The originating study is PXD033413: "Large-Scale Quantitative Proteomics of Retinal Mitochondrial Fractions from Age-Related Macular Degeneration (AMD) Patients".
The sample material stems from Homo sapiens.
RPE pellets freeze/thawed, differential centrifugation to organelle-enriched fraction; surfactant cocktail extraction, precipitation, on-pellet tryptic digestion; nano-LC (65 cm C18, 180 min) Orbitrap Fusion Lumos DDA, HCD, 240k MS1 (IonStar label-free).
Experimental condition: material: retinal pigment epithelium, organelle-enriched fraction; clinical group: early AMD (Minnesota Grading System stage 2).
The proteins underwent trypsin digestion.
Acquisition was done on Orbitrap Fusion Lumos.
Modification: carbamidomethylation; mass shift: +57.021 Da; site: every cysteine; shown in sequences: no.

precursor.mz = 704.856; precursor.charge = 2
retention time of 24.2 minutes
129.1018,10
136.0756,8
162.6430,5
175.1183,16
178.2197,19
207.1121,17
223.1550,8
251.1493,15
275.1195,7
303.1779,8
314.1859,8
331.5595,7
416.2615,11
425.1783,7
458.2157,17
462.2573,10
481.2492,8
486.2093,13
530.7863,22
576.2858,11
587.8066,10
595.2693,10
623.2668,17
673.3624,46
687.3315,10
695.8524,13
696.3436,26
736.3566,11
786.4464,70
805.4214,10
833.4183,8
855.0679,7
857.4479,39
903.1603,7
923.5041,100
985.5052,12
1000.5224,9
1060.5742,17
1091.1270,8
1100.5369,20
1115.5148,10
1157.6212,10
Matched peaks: 923.5041 [y7] | 786.4464 [y6] | 673.3624 [y5] | 696.3436 [prec-NH3++] | 530.7863 [y8++] | 207.1121 [a2] | 458.2157 [a4] | 623.2668 [b5] | 175.1183 [y1] | 251.1493 [internal HI] | 486.2093 [b4] | 695.8524 [prec-H2O++] | 736.3566 [b6] | 416.2615 [y3] | 462.2573 [y7++] | 587.8066 [y9++] | 595.2693 [a5] | 136.0756 [immonium Y] | 303.1779 [y2] | 223.1550 [internal HI-CO]
Candidates, best first:
#1 AYNHHIQELQR: high, 99%
Theoretical neutral mass: 1407.7007 Da; Intensity explained: 64%; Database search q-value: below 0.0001; Protein: Vacuolar protein sorting-associated protein 18 homolog (VPS18, Q9P253); Organism: Homo sapiens; Precursor neutral mass: 1407.697 Da